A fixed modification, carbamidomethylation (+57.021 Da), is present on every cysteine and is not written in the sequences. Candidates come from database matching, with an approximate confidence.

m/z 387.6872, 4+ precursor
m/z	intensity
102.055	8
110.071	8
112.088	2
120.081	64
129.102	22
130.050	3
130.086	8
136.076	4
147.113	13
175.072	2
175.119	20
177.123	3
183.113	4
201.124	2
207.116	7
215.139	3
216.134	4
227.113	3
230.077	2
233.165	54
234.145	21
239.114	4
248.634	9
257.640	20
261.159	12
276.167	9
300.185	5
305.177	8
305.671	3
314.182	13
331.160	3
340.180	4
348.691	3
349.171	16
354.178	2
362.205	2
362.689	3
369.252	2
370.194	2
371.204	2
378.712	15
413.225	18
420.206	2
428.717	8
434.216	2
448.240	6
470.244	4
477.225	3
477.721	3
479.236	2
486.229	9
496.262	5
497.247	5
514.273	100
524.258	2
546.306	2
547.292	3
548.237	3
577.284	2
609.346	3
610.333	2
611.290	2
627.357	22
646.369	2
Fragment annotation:
147.113,y1
234.145,y2
349.171,y3
448.240,y4
577.284,y5
514.273,b4
257.640,b4^2
627.357,b5
314.182,b5^2
371.204,b6^2
428.717,b7^2
486.229,b8^2
129.102,y1-18
130.086,y1-17
216.134,y2-18
331.160,y3-18
496.262,b4-18
497.247,b4-17
248.634,b4-18^2
609.346,b5-18
610.333,b5-17
305.177,b5-18^2
305.671,b5-17^2
362.689,b6-17^2
420.206,b7-17^2
477.225,b8-18^2
477.721,b8-17^2
230.077,int DN
102.055,Imm-E
112.088,Imm-R-17
Best candidate: RKDNLNDDEVDSK
Confidence in the match: high
Theoretical neutral mass: 1546.7223 Da
Matched intensity: 54%
Protein's organism: Mus musculus
Residues whose order the peaks leave open: R1-N4

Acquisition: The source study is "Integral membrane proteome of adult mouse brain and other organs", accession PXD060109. The biological source of the sample is Mus musculus. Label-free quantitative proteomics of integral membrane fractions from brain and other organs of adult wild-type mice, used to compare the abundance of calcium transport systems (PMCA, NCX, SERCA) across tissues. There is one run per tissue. Recorded for this sample: genotype: wild type; material: spleen; extract: integral membrane fraction (carbonate-extracted); time: adult. Proteolysis: trypsin.